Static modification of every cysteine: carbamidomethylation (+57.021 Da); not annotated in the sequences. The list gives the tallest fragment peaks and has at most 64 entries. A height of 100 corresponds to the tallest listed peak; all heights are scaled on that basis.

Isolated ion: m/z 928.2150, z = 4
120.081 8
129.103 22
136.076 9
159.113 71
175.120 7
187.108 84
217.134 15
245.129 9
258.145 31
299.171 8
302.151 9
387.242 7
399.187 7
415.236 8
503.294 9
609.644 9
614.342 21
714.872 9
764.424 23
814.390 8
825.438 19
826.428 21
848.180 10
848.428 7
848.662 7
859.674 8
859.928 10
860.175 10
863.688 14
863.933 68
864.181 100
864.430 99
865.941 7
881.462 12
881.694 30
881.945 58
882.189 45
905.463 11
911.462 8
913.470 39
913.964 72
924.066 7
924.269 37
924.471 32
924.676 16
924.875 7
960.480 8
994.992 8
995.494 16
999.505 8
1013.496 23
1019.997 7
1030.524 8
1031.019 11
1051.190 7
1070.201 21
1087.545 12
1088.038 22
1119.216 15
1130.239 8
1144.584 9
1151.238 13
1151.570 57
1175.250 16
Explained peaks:
120.08  immonium F
136.08  immonium Y
159.11  a2
175.12  y1
187.11  b2
217.13  internal PF-CO
245.13  internal PF
258.15  b3
299.17  internal INA
302.15  internal PFG
399.19  internal PSVD
415.24  internal VAPF
609.64  y16 3+
614.34  y5
714.87  y12 2+
814.39  b8-H2O
826.43  y7
863.93  y30 4+
864.18  y30 4+ 13C
864.43  y30 4+ 13C2
881.69  y31 4+
881.95  y31 4+ 13C
882.19  y31 4+ 13C2
905.46  y16-NH3 2+
913.96  y16 2+
995.49  y17 2+
1013.50  y26 3+
1031.02  y18 2+
1051.19  y27 3+
1070.20  y28 3+
1088.04  y19 2+
1119.22  y29 3+
1144.58  y20 2+
1151.57  y30 3+
1175.25  y31 3+
Proposed sequence: SVAPFGLCFNSNKINAYPSVDLVM[Oxidation]DKPN[Deamidated]GPVWR
How sure: highly likely, 85%
Could also be: none close
Chemical formula: C167H253N43O49S2
Calculated monoisotopic mass: 3708.8069 Da
Precursor mass error: +6.5 ppm
Precursor neutral mass: 3708.831 Da
Order not fixed by the main ion series: S1-V2, C8-K13, P18-D21, L22-K26, P27-N28, G29-W32

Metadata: Metaproteomic survey of 17 fermented foods, each analysed in triplicate, to measure how much microbial protein contributes to the food proteome. This subset holds three tempeh runs. Cleaved with trypsin. The spectra come from Orbitrap Exploris 480, and fragmentation was by HCD.